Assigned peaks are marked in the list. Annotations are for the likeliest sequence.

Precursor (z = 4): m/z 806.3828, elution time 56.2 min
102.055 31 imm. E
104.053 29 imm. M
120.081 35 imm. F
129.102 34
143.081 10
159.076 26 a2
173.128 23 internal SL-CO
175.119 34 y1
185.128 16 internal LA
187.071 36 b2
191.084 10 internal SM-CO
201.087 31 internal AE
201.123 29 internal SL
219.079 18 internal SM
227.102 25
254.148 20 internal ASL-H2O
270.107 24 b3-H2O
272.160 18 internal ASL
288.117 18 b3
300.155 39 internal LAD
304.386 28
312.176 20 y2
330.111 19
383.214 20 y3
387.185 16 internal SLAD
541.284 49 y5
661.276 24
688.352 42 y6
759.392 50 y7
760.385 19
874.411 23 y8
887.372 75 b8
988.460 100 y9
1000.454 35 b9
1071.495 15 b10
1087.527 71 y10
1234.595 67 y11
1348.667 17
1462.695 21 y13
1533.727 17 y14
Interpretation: GETKNDP(ox)ELAESMASLADLFVNDAFGTAHR
ID confidence: long shot
Measured neutral mass: 3221.502 Da

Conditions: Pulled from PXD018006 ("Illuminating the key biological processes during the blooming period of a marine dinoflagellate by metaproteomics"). Source organism: Prorocentrum donghaiense. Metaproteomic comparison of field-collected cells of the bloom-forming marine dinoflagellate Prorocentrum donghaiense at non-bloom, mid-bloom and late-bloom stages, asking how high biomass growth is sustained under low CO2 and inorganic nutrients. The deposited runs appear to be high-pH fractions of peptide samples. Sample conditions: material: cells (field phytoplankton); setting: coastal sea, dinoflagellate bloom area; extract: tryptic peptides, high-pH reversed-phase fraction. Enzyme: trypsin. MS instrument: Q Exactive HF | fragmentation: HCD.